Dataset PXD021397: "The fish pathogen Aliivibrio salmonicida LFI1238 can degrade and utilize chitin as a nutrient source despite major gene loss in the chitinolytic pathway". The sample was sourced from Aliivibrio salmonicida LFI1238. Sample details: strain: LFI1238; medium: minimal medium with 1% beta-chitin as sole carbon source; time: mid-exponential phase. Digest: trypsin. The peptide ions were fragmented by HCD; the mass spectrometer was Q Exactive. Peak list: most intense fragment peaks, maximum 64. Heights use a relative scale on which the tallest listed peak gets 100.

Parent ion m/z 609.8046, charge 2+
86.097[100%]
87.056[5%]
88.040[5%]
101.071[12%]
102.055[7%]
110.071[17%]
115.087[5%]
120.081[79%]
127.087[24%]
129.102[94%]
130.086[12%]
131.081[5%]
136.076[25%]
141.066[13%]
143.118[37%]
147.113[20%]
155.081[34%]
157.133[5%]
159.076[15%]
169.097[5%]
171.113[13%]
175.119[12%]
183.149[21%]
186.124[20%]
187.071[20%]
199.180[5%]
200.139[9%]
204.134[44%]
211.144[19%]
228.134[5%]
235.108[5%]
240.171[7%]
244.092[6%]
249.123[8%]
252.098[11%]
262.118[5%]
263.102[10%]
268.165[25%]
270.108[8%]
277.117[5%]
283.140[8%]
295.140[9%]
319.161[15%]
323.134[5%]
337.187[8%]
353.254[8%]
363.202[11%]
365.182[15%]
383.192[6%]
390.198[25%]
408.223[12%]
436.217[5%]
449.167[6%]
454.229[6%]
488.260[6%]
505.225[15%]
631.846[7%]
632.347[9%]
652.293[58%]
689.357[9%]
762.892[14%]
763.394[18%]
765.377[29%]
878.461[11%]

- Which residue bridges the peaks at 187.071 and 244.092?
  The two peaks differ by 57.021; this matches glycine (G), residue mass 57.021.

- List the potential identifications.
  ADGPLIFDADGK (prob. 0.99)

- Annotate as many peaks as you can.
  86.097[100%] immonium L/I
87.056[5%] ?
88.040[5%] immonium D
101.071[12%] ?
102.055[7%] ?
110.071[17%] ?
115.087[5%] ?
120.081[79%] immonium F
127.087[24%] internal GP-CO
129.102[94%] y1-H2O
130.086[12%] y1-NH3
131.081[5%] ?
136.076[25%] ?
141.066[13%] ?
143.118[37%] ?
147.113[20%] y1
155.081[34%] internal GP
157.133[5%] ?
159.076[15%] a2
169.097[5%] ?
171.113[13%] ?
175.119[12%] ?
183.149[21%] internal PL-CO
186.124[20%] y2-H2O
187.071[20%] b2
199.180[5%] ?
200.139[9%] ?
204.134[44%] y2
211.144[19%] internal PL
228.134[5%] ?
235.108[5%] internal FD-CO
240.171[7%] ?
244.092[6%] b3
249.123[8%] ?
252.098[11%] ?
262.118[5%] ?
263.102[10%] internal FD
268.165[25%] internal GPL
270.108[8%] internal DGP
277.117[5%] ?
283.140[8%] ?
295.140[9%] ?
319.161[15%] y3
323.134[5%] b4-H2O
337.187[8%] ?
353.254[8%] ?
363.202[11%] ?
365.182[15%] ?
383.192[6%] y7++
390.198[25%] y4
408.223[12%] ?
436.217[5%] b5-H2O
449.167[6%] internal FDAD
454.229[6%] b5
488.260[6%] y9++
505.225[15%] y5
631.846[7%] ?
632.347[9%] ?
652.293[58%] y6
689.357[9%] ?
762.892[14%] ?
763.394[18%] ?
765.377[29%] y7
878.461[11%] y8

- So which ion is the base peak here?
  The peak at m/z 86.097 is immonium L/I: the immonium ion of leucine or isoleucine.

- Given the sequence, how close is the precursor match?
  The calculated value is m/z 609.8037, and the resulting error is +1.5 ppm.

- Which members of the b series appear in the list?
  b2, b3 and b5.

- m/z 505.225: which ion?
  The ion y5 gives the peak at m/z 505.225; it corresponds to the last 5 residues (DADGK), charge 1+.